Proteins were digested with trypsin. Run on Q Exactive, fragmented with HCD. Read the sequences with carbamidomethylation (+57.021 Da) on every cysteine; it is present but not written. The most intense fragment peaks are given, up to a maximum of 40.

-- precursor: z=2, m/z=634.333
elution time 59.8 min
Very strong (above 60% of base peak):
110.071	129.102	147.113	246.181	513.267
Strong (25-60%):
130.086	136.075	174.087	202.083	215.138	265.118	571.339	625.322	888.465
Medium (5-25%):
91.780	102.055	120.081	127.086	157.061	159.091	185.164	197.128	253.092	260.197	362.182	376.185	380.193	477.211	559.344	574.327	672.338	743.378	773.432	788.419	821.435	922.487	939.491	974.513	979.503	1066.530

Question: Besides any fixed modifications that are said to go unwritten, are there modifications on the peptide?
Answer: No reportable modification.

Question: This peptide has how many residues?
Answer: 11 amino acid residues.

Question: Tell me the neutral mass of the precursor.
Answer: The calculation (m/z − 1.00728) × 2 returns 1266.651 Da.

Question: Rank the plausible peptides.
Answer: ELHDVDLAEVK (very strong)

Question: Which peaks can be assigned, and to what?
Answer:
| m/z | ion |
|---|---|
| 102.06 | a_1 |
| 110.07 | H immonium |
| 129.10 | y_1-H2O |
| 130.09 | y_1-NH3 |
| 147.11 | y_1 |
| 215.14 | a_2 |
| 246.18 | y_2 |
| 253.09 | internal-HD |
| 362.18 | b_3-H2O |
| 380.19 | b_3 |
| 477.21 | b_4-H2O |
| 513.27 | y_9^2 |
| 559.34 | y_5 |
| 625.32 | parent-H2O^2 |
| 773.43 | y_7 |
| 888.47 | y_8 |

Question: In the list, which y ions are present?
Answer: y1, y2, y5, y7, y8 and y9.

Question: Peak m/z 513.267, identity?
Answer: The ion observed at m/z 513.267 is y_9^2. It represents the last 9 residues (HDVDLAEVK), charge 2+.